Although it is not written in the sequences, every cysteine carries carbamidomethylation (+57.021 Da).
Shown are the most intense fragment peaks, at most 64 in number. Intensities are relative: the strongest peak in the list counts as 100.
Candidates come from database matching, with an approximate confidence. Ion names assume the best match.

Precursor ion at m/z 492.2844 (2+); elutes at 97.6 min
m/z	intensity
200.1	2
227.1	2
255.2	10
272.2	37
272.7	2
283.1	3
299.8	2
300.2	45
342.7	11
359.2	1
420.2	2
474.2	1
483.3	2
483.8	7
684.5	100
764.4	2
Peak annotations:
y3 +LAR 359.2
y6 +PDI 684.5
y6^2 342.7
b2 +WL 300.2
b2-NH3 283.1
a2 272.2
parent-H2O^2 483.3
Potential peptides:
  WLPDILAR, 90%
Mods: none
Monoisotopic mass: 982.5600 Da
Error: -5.8 ppm
Intensity explained: 87%
Species: Prymnesium parvum
Measured neutral mass: 982.554 Da

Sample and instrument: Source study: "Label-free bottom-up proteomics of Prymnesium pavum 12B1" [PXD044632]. Species sampled: Prymnesium parvum. Conditions of this sample: strain: 12B1; material: lyophilized cell pellet; extract: tryptic peptides (urea/SDS lysate). For digestion, trypsin was used. Measured on Orbitrap Fusion (CID). Fragments were measured at unit resolution, so match them within 0.5 m/z.